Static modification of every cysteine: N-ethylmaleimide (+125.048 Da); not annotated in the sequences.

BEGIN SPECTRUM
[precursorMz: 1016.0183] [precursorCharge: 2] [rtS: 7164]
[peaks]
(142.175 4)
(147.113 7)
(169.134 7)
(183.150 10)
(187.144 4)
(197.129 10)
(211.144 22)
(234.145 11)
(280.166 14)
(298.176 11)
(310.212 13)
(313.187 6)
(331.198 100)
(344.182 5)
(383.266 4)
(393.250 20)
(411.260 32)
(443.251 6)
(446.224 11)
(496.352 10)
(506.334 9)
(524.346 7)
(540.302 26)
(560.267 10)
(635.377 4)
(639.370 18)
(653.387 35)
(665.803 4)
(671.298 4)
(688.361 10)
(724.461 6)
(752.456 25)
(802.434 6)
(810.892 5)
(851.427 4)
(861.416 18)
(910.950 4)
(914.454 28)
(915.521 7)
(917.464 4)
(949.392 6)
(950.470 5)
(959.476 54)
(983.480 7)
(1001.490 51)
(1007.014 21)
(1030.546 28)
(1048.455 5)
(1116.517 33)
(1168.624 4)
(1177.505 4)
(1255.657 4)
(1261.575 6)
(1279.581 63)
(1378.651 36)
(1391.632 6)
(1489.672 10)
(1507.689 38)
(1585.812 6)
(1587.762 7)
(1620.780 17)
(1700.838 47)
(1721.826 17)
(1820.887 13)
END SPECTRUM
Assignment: IPVTLEVYDSPEKNDPSK (0.99)
PTMs: none
Monoisotopic mass: 2030.0208 Da
Explained intensity: 93%
Bond coverage: 16 of 17
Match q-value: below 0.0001
From protein: N-terminal kinase-like protein (yata, Q9VAH7)
Protein positions: 177-194
Ions assigned: y1 at 147.11, int(PV-CO) at 169.13, a2 at 183.15, int(PV) at 197.13, b2 at 211.14, y2 at 234.15, int(PVT-H2O) at 280.17, int(PVT) at 298.18, b3 at 310.21, y3-H2O at 313.19, y3 at 331.20, int(TLE) at 344.18, a4 at 383.27, b4-H2O at 393.25, b4 at 411.26, int(VTLE) at 443.25, y4 at 446.22, a5 at 496.35, b5-H2O at 506.33, b5 at 524.35, int(PVTLE) at 540.30, y5 at 560.27, b6-H2O at 635.38, int(PVTLEV) at 639.37, b6 at 653.39, y6 at 688.36, a7 at 724.46, b7 at 752.46, y14 2+ at 810.89, y15 2+ at 861.42, y16 2+ at 910.95, y8 at 914.45, b8 at 915.52, y17-H2O 2+ at 950.47, y17 2+ at 959.48, y9-H2O at 983.48, y9 at 1001.49, precursor-H2O 2+ at 1007.01, b9 at 1030.55, y10 at 1116.52, y11-H2O at 1261.58, y11 at 1279.58, y12 at 1378.65, y13-H2O at 1489.67, y13 at 1507.69, b14 at 1585.81, y14 at 1620.78, b15 at 1700.84, y15 at 1721.83, y16 at 1820.89

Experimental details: The sample was sourced from Drosophila melanogaster. The sample was digested using trypsin. The mass spectrometer used was Q Exactive Plus, with HCD as the fragmentation method.